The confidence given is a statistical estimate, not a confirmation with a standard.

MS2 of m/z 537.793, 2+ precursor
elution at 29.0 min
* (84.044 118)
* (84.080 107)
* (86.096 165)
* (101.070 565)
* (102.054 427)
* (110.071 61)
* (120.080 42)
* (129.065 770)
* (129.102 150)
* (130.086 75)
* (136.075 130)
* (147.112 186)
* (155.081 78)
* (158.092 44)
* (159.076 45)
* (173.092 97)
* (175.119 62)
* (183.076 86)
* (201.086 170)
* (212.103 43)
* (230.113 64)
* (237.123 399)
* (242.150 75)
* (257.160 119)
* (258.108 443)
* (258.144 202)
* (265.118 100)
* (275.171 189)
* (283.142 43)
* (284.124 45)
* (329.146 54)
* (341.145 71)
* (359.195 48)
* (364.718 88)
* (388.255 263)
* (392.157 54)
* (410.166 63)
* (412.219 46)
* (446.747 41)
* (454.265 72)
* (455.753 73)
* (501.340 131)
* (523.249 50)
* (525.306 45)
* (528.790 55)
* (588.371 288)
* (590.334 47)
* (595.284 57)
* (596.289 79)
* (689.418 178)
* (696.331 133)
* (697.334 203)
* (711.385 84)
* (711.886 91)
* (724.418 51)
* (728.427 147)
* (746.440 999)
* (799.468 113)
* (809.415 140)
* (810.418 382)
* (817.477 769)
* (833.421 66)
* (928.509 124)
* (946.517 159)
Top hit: GAEAGTSLLQK - firm, 99%
Matched intensity: 72%
Bond coverage: 9 of 10
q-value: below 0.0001
Protein's organism: Toxoplasma gondii
Order not fixed by the main ion series: G1-A2
Explained peaks: E-H2O immonium (84.044) | K-NH3 immonium (84.080) | L/I immonium (86.096) | a2 (101.070) | E immonium (102.054) | b2 (129.065) | y1-H2O (129.102) | y1-NH3 (130.086) | y1 (147.112) | GT internal (159.076) | AE-CO internal (173.092) | AE-H2O internal (183.076) | AE internal (201.086) | a3 (230.113) | LQ internal (242.150) | y2-H2O (257.160) | b3 (258.108) | y2-NH3 (258.144) | y2 (275.171) | b4 (329.146) | GTSL internal (359.195) | y7-H2O^2 (364.718) | y3 (388.255) | y4 (501.340) | precursor-H2O^2 (528.790) | y5 (588.371) | y6 (689.418) | y7-H2O (728.427) | y7 (746.440) | y8-H2O (799.468) | y8 (817.477) | y9-H2O (928.509) | y9 (946.517)

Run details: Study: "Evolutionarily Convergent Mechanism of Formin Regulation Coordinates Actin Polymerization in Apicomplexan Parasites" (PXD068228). The sample under study is from Toxoplasma gondii ME49. Sample conditions: strain: ME49; extract: in-gel tryptic digest. The sample was digested using trypsin. The instrument was Orbitrap Eclipse.